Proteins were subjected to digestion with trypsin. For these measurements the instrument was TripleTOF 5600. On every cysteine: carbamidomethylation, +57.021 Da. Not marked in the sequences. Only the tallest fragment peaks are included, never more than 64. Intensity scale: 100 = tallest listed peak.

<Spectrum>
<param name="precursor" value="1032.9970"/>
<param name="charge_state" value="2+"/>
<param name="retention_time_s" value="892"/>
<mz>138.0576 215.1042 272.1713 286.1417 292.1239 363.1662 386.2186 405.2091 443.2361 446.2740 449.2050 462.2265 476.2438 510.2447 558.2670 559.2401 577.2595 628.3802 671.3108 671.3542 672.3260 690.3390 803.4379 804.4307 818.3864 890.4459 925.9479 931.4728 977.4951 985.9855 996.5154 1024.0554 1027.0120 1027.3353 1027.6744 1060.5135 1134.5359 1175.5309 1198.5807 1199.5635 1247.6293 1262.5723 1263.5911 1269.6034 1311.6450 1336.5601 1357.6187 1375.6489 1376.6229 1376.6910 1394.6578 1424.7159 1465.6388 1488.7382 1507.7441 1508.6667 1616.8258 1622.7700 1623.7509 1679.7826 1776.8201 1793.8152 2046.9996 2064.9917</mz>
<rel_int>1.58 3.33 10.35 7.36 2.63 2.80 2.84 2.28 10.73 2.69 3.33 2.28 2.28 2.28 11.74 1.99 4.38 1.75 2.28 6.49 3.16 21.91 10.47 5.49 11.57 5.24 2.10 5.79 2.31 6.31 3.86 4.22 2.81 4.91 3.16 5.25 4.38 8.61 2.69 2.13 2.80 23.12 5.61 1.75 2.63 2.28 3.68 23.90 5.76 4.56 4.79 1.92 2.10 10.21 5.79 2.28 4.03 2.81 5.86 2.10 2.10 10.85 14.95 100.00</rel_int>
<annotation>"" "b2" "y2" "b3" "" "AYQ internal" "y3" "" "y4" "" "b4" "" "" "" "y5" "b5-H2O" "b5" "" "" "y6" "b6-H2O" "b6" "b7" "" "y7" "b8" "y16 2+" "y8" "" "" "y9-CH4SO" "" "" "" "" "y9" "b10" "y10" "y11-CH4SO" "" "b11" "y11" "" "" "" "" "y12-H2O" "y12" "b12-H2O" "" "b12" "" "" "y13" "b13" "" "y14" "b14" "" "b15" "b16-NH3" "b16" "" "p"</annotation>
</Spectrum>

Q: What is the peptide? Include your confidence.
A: DVAYQIISDELM(ox)LDGNPR - 99%

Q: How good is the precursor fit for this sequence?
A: Using the theoretical m/z of 1032.9990, one obtains an error of -1.9 ppm.